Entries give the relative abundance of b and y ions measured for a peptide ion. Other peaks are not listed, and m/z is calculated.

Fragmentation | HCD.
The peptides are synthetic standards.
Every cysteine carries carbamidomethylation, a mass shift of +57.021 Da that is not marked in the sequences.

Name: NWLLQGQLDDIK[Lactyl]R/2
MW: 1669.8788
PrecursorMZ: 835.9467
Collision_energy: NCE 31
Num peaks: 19
175.119 73 y1
301.130 80 b2
375.235 24 y2
414.214 100 b3
488.319 19 y3
527.298 16 b4
572.801 3 y9(2+)
603.346 18 y4
629.344 4 y10(2+)
655.356 7 b5
712.378 2 b6
718.373 17 y5
831.457 15 y6
840.436 1 b7
959.516 12 y7
1016.537 64 y8
1144.596 30 y9
1257.680 59 y10
1370.764 17 y11

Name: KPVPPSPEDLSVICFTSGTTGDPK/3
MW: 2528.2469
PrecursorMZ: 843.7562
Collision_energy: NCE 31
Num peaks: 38
147.113 22 y1
226.155 10 b2
244.166 100 y2
325.223 15 b3
416.214 5 y4
422.276 1 b4
474.245 1 b9(2+)
517.262 14 y5
519.329 1 b5
530.787 8 b10(2+)
574.303 16 b11(2+)
585.758 2 y11(2+)
606.361 5 b6
618.309 6 y6
623.838 4 b12(2+)
675.331 21 y7
680.380 12 b13(2+)
691.835 3 y13(2+)
760.395 6 b14(2+)
762.363 21 y8
863.411 27 y9
884.453 1 b16(2+)
956.480 3 b18(2+)
962.454 8 y18(2+)
1005.970 2 y19(2+)
1010.479 22 y10
1057.527 1 b20(2+)
1060.567 9 b10
1086.038 1 b21(2+)
1143.552 2 b22(2+)
1147.599 25 b11
1170.510 12 y11
1246.668 27 b12
1283.594 7 y12
1359.752 13 b13
1382.662 2 y13
1469.694 2 y14
1582.778 1 y15

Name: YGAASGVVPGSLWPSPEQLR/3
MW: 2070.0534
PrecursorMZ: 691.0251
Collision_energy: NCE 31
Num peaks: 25
175.119 13 y1
221.092 5 b2
273.156 1 y4(2+)
288.203 4 y2
292.129 5 b3
321.682 11 y5(2+)
363.166 4 b4
413.725 11 y7(2+)
416.262 3 y3
506.764 1 y8(2+)
507.220 4 b6
606.288 7 b7
635.333 1 y11(2+)
642.357 34 y5
683.859 1 y12(2+)
705.357 22 b8
729.389 7 y6
802.409 1 b9
826.442 100 y7
859.431 1 b10
946.463 3 b11
1012.521 4 y8
1059.547 12 b12
1125.605 1 y9
1245.626 1 b13